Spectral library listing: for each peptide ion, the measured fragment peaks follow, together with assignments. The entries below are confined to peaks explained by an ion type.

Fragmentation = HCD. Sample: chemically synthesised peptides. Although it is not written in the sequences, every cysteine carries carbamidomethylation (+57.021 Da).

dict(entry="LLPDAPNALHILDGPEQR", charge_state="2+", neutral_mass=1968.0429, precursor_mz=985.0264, peak_mz=[199.18, 212.10, 213.09, 227.18, 284.12, 303.18, 532.78, 586.29, 701.32, 730.39, 765.90, 814.41, 863.43, 871.94, 927.49, 1042.58, 1064.55, 1177.63, 1383.76, 1459.74, 1742.89], i=[155, 79, 179, 78, 188, 116, 77, 1000, 184, 510, 516, 286, 136, 962, 229, 106, 499, 125, 71, 391, 146], ion=["a2", "internal-PN", "internal-PD", "b2", "internal-PDA", "y2", "y9^2+", "y5", "y6", "y13^2+", "y14^2+", "y7", "y16-NH3^2+", "y16^2+", "y8", "b10", "y9", "y10", "b13", "y13", "y16"])
Conf.: 99%

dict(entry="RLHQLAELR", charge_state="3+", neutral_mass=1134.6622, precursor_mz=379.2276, peak_mz=[110.07, 175.12, 201.09, 204.13, 244.64, 268.16, 270.19, 288.20, 301.19, 316.19, 324.70, 351.71, 356.21, 360.22, 365.22, 373.22, 373.55, 389.24, 407.25, 416.22, 417.25, 424.74, 433.75, 488.28, 535.31, 601.37, 712.40, 729.43], i=[31, 62, 22, 129, 35, 969, 67, 329, 30, 29, 349, 26, 326, 141, 65, 41, 1000, 36, 624, 45, 243, 121, 43, 865, 268, 484, 43, 94], ion=["imm H", "y1", "internal-AE", "b3^2+", "y4^2+", "b4^2+", "b2", "y2", "y5^2+", "b5-NH3^2+", "b5^2+", "b6-NH3^2+", "y6-H2O^2+", "b6^2+", "y6^2+", "parent-H2O^3+", "parent-NH3^3+", "b3-H2O", "b3", "b7-NH3^2+", "y3", "b7^2+", "y7^2+", "y4", "b4", "y5", "y6-NH3", "y6"])
Conf.: 99%